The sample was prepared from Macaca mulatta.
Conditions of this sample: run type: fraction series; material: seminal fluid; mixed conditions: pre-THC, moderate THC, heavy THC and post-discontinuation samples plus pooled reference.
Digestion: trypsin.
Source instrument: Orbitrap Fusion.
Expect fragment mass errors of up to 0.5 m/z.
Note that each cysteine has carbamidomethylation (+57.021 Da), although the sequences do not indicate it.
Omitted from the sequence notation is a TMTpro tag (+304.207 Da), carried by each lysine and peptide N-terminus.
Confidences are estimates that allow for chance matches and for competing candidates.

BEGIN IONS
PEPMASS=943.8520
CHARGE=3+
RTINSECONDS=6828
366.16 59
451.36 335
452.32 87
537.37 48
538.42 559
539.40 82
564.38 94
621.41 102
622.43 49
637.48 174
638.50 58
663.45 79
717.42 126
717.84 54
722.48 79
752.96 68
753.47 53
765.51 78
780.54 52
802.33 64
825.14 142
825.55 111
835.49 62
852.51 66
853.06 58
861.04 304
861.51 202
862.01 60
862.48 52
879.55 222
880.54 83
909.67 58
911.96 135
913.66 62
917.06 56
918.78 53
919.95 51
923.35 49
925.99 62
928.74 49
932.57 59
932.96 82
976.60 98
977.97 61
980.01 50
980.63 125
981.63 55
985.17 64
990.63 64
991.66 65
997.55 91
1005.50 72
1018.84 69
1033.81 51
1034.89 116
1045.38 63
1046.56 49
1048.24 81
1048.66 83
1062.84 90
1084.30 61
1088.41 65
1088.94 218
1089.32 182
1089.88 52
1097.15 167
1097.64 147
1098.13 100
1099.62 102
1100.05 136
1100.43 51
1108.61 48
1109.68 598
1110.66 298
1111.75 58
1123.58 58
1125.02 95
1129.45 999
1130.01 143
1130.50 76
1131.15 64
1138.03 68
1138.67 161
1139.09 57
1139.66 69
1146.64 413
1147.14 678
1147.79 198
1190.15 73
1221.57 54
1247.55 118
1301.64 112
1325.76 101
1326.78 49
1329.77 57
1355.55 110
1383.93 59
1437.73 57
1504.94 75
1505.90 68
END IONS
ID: ALSFGSLEPNLAGEM(ox)INQVSK (99%)
PTMs: oxidation on M15
Elemental formula: C112[13C]14H207N27[15N]4O39S
Mass error: +3.6 ppm
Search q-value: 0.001
Protein: Adhesion G-protein coupled receptor G2 (EGK_20311, A0A8J8Y8Z3)
Position in protein: 387-407
Protein's organism: Macaca mulatta
Precursor neutral mass: 2828.534 Da
Residues the ladder does not order: A1-G5, S6-L7, P9-L11, G13-I16
What each peak is: 451.36 y1, 452.32 y1 isotope, 538.42 y2, 539.40 y2 isotope, 637.48 y3, 638.50 y3 isotope, 663.45 y9++, 717.42 b11++, 752.96 b12++, 765.51 y4, 780.54 b5, 861.04 y13++, 879.55 y5, 880.54 y5 isotope, 980.63 b7, 981.63 b7 isotope, 1097.15 b18++, 1109.68 b8, 1110.66 b8 isotope, 1146.64 b19++, 1190.15 b20++, 1325.76 y9, 1326.78 y9 isotope, 1504.94 b12, 1505.90 b12 isotope